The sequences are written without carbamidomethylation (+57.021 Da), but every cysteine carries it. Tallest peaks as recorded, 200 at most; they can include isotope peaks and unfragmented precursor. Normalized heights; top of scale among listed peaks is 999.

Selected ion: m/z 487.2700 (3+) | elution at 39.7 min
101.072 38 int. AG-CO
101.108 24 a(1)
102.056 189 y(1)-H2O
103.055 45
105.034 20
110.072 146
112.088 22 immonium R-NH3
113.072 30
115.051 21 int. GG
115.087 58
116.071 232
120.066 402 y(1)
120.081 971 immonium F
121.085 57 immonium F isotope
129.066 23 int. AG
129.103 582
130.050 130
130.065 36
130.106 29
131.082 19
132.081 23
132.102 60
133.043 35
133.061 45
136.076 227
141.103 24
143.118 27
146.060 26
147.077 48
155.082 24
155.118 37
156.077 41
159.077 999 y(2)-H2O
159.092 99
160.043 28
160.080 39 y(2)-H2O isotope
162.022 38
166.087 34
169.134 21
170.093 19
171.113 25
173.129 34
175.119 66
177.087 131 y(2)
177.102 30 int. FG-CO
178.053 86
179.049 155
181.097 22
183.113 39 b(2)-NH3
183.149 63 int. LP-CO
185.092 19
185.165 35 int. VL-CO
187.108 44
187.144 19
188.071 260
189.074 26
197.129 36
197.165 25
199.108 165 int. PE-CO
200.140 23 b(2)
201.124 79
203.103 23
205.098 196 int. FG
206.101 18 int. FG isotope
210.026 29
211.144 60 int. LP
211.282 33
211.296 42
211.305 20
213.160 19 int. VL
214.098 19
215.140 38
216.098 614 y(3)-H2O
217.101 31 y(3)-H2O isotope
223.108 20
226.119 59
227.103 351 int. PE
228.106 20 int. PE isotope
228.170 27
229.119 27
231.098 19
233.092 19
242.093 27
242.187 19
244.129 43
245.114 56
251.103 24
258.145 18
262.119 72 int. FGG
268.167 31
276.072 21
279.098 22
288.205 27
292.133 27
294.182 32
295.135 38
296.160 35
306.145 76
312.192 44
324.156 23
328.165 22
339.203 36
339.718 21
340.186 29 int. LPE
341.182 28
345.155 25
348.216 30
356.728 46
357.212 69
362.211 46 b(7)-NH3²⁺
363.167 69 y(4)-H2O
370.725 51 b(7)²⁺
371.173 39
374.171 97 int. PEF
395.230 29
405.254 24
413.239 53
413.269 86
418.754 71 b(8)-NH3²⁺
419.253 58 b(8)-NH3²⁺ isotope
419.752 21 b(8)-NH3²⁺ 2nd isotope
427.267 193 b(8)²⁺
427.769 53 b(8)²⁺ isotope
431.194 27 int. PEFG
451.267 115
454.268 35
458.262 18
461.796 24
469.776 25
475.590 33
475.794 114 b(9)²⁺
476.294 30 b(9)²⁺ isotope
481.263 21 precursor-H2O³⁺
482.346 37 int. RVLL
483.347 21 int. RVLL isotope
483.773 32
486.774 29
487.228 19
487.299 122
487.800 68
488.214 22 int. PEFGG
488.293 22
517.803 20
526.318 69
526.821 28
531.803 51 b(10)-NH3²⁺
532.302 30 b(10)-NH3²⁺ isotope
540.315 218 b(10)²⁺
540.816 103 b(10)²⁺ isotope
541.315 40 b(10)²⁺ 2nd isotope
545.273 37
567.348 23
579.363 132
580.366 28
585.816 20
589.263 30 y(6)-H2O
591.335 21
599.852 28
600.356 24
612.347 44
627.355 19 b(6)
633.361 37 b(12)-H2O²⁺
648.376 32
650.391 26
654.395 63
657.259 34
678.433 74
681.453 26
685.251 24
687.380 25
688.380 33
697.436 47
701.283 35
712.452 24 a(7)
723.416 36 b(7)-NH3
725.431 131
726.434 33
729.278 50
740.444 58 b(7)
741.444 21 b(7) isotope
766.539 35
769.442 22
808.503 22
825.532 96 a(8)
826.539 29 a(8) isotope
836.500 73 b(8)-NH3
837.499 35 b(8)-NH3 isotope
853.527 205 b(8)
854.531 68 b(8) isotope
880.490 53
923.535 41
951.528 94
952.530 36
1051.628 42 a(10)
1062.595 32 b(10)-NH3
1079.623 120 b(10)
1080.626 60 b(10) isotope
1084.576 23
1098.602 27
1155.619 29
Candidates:
1. KAGDRVLLPEFGGT (prob. 90%)
Bonds covered: 8 of 13 | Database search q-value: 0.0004 | Neutral mass: 1458.788 Da

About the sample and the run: The sample was taken from Macrostomum lignano. Recorded for this sample: strain: DV1; material: tail tissue; extract: deglycosylated. Peptides were produced with Lys-N as the protease. The fragmentation method was HCD, and the measurements were made on Q Exactive.